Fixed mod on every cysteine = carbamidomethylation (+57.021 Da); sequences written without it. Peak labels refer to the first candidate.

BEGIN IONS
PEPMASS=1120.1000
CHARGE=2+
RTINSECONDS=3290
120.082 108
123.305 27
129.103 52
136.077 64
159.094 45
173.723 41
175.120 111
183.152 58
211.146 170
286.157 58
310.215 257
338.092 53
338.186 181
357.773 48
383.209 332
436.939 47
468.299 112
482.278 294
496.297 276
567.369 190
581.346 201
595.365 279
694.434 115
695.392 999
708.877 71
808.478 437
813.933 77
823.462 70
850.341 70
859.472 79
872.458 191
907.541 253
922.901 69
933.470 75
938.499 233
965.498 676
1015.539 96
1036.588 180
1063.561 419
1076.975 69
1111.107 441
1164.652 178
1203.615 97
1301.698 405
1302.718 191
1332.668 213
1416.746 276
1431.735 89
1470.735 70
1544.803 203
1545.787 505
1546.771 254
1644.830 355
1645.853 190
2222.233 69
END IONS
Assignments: 175.120 (y_1 +R) | 338.186 (y_2 +Y) | 695.392 (y_5 +PFI) | 808.478 (y_6 +L) | 907.541 (y_7 +V) | 1036.588 (y_8 +E) | 1164.652 (y_9 +Q) | 1301.698 (y_10 +H) | 1416.746 (y_11 +D) | 708.877 (y_11 2+) | 1545.787 (y_12 +E) | 1644.830 (y_13 +V) | 872.458 (y_14 2+ +V) | 965.498 (y_15 2+ +W) | 1063.561 (y_17 2+ +PV) | 211.146 (b_2 +LP) | 310.215 (b_3 +V) | 496.297 (b_4 +W) | 595.365 (b_5 +V) | 694.434 (b_6 +V) | 823.462 (b_7 +E) | 938.499 (b_8 +D) | 1203.615 (b_10 +HQ) | 1332.668 (b_11 +E) | 1431.735 (b_12 +V) | 1544.803 (b_13 +L) | 813.933 (y_13-H2O 2+) | 183.152 (a_2) | 468.299 (a_4) | 567.369 (a_5) | 1111.107 (precursor-H2O 2+) | 286.157 (internal VW) | 383.209 (internal PVW) | 482.278 (internal PVWV) | 581.346 (internal PVWVV) | 120.082 (imm(F)) | 136.077 (imm(Y)) | 159.094 (imm(W))
Call: LPVWVVEDHQEVLPFIYR
Conf.: 0.90
Could also be: none in contention
Chemical formula: C108H159N25O27; Calculated monoisotopic mass: 2238.1837 Da; Bond coverage: 15 of 17; Protein match: UPF0489 protein C5orf22 (C5orf22, Q49AR2); Location: 17-34; Taxon: Homo sapiens

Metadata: This sample is of Homo sapiens origin. The protein sample was treated with trypsin for digestion. The data were collected using HCD fragmentation.